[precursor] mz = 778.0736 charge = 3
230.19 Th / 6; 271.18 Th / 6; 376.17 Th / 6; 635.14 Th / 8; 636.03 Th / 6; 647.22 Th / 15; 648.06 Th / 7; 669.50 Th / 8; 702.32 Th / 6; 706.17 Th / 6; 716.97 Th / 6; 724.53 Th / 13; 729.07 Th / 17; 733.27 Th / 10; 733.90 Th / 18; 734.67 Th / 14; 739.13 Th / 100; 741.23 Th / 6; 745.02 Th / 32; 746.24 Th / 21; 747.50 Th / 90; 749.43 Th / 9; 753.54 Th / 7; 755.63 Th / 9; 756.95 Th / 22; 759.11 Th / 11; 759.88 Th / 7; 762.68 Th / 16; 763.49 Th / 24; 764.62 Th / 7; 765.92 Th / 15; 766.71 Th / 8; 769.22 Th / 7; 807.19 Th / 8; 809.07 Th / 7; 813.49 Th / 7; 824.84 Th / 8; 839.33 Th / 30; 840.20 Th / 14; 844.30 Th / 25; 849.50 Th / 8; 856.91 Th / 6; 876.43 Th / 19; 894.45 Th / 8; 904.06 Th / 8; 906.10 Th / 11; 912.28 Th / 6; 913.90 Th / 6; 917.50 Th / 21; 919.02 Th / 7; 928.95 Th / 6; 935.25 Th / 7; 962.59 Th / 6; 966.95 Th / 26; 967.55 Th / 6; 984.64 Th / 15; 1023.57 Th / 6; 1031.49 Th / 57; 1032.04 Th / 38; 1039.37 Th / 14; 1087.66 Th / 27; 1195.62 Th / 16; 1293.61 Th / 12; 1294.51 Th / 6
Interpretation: [TMT6plex]-EFEQIYPK[TMT6plex]PGWVEHD
Match probability: 99%
PTMs: a TMT 6/10/11-plex tag on the N-terminus and a TMT 6/10/11-plex tag on K8
Formula: C104[13C]8H160N22[15N]2O30
Calculated monoisotopic mass: 2331.1941 Da
Precursor mass error: +2.1 ppm
Share of listed intensity explained: 41%
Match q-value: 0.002
Species: Escherichia coli
Measured neutral mass: 2331.199 Da
Termini: one end was not made by the enzyme
Peaks accounted for: y2 271.18, b3 635.14, y9²⁺ 647.22, y10²⁺ 729.07, b14³⁺ 733.90, b8²⁺ 747.50, b4 763.49, b4+i 764.62, b10²⁺ 824.84, y7 839.33, y7+i 840.20, y12²⁺ 849.50, b5 876.43, y13²⁺ 913.90, b11²⁺ 917.50, b12²⁺ 966.95, b13²⁺ 1031.49, b6 1039.37, y9 1293.61, y9+i 1294.51

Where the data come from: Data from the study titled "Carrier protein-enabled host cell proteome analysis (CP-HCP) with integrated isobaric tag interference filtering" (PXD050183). The specimen is from Escherichia coli. Sample details: strain: DH5-alpha; material: cell lysate digest; medium: LB broth. Protease used: trypsin. MS/MS on Orbitrap Fusion, fragmentation by CID. Low-resolution MS/MS; allow 0.5 m/z on fragment masses.